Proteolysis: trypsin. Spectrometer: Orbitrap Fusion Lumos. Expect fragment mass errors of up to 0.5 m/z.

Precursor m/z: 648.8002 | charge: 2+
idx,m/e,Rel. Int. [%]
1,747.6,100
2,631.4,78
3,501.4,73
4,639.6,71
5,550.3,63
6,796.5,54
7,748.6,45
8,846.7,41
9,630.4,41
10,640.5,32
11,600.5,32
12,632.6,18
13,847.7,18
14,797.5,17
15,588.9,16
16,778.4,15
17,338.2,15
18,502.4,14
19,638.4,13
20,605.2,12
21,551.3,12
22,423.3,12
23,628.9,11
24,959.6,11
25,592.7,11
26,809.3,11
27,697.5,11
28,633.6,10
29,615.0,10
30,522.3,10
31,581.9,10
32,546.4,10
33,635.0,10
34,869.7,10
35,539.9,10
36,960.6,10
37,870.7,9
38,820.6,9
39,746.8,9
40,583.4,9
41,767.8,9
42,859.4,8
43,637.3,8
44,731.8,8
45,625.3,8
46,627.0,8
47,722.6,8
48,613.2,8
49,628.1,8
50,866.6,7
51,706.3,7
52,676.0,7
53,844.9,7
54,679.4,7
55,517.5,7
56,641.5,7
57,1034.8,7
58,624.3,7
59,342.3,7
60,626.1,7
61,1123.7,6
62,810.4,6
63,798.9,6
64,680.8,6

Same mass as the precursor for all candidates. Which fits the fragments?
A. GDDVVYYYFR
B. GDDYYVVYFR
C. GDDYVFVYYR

Candidate C: GDDYVFVYYR. Matched b and y ion counts: 0 for A, 3 for B and 10 for C.

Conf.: high, 99%
Ion assignments: [(747.6, "y(5)"), (501.4, "y(3)"), (639.6, "p-H2O²⁺"), (550.3, "b(5)"), (796.5, "b(7)"), (748.6, "y(5) iso1"), (846.7, "y(6)"), (600.5, "y(4)"), (847.7, "y(6) iso1"), (797.5, "b(7) iso1"), (778.4, "b(7)-H2O"), (338.2, "y(2)"), (502.4, "y(3) iso1"), (551.3, "b(5) iso1"), (423.3, "a(4)"), (959.6, "b(8)"), (697.5, "b(6)"), (583.4, "y(4)-NH3"), (679.4, "b(6)-H2O")]